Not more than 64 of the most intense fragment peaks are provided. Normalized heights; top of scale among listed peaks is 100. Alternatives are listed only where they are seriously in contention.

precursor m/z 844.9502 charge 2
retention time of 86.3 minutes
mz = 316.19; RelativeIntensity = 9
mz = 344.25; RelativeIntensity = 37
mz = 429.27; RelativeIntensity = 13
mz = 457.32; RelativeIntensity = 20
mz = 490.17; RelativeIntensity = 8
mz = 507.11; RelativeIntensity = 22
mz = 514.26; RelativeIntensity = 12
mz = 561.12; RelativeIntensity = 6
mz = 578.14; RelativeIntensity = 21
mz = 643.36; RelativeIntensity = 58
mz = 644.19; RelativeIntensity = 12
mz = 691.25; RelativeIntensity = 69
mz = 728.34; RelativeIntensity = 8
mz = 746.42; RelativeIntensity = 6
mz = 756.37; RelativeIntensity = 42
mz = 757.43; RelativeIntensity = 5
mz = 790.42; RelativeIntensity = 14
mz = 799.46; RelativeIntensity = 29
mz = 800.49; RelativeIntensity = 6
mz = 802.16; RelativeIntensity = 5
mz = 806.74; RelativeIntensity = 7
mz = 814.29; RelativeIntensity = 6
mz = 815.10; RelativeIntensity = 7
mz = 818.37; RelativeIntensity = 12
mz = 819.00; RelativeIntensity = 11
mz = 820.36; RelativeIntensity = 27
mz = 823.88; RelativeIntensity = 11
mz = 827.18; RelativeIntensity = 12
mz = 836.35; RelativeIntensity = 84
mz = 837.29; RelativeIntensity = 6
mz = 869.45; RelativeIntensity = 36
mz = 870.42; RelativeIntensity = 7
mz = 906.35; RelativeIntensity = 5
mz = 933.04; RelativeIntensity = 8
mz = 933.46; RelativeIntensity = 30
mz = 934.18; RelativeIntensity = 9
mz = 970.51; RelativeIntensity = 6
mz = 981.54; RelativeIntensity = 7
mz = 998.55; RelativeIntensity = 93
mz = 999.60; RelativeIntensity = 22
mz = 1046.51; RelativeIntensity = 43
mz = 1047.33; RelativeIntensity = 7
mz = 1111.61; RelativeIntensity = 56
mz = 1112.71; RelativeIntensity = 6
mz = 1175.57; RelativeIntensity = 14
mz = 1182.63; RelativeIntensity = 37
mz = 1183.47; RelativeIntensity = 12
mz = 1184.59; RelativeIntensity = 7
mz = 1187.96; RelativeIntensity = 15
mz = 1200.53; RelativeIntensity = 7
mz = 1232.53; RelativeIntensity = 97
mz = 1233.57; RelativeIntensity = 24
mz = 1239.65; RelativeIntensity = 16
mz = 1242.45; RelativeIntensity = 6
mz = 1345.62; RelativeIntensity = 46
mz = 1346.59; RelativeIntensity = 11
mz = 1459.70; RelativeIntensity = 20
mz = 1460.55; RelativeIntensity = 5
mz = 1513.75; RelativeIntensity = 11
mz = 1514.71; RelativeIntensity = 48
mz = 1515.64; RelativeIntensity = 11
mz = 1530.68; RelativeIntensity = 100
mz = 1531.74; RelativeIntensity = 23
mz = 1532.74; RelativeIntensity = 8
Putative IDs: {"(+229.16)-NIGEILELAGC(+57.02)DR": 0.99}
Calculated monoisotopic mass: 1687.8766 Da; Precursor error: +5.5 ppm; Share of listed intensity explained: 76%; Bonds covered: 11 of 12
Peak identities:
ion	m/z
y11	1232.53
b7	998.55
precursor-H2O^2+	836.35
y6	691.25
b4	643.36
b8	1111.61
b12	1514.71
y12	1345.62
y9	1046.51
b5	756.37
b9	1182.63
b1	344.25
b6	869.45
y8	933.46
y7	820.36
y11 13C	1233.57
b7 13C	999.60
y4	507.11
y5	578.14
b2	457.32
b10	1239.65
y10	1175.57
a2	429.27
b3	514.26
b4 13C	644.19
b9 13C	1183.47
y12 13C	1346.59
b12 13C	1515.64
a1	316.19
a5	728.34
y4-NH3	490.17
b6 13C	870.42
y9 13C	1047.33
b7-NH3	981.54
y5-NH3	561.12
a7	970.51
b8 13C	1112.71
b5 13C	757.43
y7-H2O	802.16

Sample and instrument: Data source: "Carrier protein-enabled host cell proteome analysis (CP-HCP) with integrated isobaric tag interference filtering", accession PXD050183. The sample material stems from Escherichia coli. Experimental condition: strain: DH5-alpha; material: cell lysate digest; medium: LB broth. Digestion: trypsin. The fragmentation method was CID, and the measurements were made on Orbitrap Fusion. MS2 resolution: low (0.5 m/z tolerance).